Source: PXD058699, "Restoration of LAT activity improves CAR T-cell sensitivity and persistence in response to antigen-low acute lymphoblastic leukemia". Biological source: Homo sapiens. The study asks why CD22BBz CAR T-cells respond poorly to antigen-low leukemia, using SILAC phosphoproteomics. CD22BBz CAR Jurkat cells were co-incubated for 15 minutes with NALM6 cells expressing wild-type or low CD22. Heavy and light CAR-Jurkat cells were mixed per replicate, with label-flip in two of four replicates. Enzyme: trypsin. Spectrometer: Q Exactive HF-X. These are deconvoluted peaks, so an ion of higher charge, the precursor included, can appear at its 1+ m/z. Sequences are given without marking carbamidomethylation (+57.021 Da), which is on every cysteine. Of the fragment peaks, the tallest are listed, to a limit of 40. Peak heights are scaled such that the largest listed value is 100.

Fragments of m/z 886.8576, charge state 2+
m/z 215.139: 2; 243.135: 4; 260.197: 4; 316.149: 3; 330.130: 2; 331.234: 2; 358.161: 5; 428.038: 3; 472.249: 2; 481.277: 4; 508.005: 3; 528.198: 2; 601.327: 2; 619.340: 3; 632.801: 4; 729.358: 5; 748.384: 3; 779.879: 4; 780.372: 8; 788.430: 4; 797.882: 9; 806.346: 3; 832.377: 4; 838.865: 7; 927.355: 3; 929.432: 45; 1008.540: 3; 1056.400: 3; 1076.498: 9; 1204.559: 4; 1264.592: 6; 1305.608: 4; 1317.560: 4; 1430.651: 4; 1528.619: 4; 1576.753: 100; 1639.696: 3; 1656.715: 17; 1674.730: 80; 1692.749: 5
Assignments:
1528.619 b13-H3PO4
260.197 y2
1056.400 b8-H3PO4
748.384 y7
619.340 y6
1008.540 y9
927.355 b7-H3PO4
331.234 y3
601.327 y6-H2O
Proposed peptides:
  S[+79.9663]RCNS[+79.9663]FIENSSALK	0.90
PTMs: phosphorylation on S1 and phosphorylation on S5
Source protein: Rho family-interacting cell polarization regulator 2 (RIPOR2, Q9Y4F9)
Residues: 33-46
Residues whose order the peaks leave open: S1-S5, F6-I7, N9-S11, L13-K14